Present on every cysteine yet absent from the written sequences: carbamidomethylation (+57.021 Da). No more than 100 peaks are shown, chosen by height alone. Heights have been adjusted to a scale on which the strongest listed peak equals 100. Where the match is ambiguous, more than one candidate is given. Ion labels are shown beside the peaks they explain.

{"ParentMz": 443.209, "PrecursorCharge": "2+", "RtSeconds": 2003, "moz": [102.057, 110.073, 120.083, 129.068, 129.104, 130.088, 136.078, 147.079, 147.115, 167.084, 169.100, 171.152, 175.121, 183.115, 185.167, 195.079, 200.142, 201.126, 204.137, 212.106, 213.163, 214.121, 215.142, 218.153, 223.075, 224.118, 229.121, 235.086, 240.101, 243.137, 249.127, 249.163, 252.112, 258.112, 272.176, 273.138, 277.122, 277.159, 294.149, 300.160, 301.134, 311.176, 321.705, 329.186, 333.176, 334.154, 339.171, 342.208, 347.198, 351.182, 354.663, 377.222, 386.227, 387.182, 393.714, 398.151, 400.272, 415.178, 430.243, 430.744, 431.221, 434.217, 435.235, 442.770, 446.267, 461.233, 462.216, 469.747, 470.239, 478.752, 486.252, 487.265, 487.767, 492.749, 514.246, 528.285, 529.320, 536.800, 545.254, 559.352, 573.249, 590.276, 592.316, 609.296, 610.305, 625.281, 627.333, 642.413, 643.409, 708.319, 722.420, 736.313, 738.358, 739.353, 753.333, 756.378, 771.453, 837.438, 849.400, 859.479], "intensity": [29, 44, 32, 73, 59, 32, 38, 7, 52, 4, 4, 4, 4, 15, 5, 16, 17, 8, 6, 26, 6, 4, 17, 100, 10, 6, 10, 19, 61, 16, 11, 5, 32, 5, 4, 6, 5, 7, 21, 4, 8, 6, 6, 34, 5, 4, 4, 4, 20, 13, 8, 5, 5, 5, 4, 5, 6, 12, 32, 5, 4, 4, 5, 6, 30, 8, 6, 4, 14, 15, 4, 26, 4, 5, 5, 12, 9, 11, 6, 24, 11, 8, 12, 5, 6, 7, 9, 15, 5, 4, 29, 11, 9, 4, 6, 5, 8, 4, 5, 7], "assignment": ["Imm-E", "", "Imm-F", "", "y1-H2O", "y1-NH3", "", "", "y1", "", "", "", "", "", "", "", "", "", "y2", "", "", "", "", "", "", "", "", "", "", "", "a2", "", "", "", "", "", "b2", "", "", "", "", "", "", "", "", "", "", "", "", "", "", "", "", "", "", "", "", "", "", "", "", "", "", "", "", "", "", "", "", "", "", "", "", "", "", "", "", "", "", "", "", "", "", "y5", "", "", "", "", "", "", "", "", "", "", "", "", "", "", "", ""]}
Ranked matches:
  FEEFEGK, 90%
Modified residues: none | Molecular formula: C41H56N8O14 | Theoretical neutral mass: 884.3916 Da | Matched intensity: 17% | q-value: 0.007 | Observed mass: 884.403 Da | Order taken from the database: F1-E2, E3-E5

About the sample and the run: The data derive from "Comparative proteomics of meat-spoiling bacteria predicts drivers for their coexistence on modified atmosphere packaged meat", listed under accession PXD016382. Experimental condition: material: bacterial cells; medium: meat simulation medium; time: exponential growth phase. Enzyme used for proteolysis: trypsin. The mass spectrometer used was Q Exactive HF-X, with HCD as the fragmentation method.